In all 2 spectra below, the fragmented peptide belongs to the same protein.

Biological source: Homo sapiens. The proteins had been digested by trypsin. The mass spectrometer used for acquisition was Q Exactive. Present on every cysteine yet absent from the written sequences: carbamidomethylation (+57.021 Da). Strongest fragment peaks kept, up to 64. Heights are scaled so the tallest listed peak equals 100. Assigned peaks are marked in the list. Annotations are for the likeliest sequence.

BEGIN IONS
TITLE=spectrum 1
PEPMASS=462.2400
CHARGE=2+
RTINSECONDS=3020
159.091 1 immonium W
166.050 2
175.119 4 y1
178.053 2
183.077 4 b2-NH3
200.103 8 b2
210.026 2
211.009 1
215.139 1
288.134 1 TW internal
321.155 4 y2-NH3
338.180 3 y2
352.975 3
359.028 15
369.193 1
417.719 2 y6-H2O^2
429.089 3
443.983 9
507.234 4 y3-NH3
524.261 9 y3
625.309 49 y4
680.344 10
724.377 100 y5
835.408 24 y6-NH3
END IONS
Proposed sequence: AQVTWYR (prob. 99%)

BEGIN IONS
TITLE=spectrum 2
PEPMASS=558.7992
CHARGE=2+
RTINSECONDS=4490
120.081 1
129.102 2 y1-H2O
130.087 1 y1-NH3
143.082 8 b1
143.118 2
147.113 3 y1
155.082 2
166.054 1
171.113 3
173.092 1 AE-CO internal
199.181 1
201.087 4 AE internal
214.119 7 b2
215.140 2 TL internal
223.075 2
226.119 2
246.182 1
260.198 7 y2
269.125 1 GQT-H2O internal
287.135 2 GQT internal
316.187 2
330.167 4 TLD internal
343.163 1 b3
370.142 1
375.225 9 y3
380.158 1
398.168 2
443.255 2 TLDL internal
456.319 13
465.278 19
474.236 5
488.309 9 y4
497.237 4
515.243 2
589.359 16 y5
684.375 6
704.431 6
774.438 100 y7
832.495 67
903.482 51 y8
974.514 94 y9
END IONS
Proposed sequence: [Carbamyl]-VAEGQTLDLK (prob. 85%)

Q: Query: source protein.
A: Basement membrane-specific heparan sulfate proteoglycan core protein (HSPG2, P98160).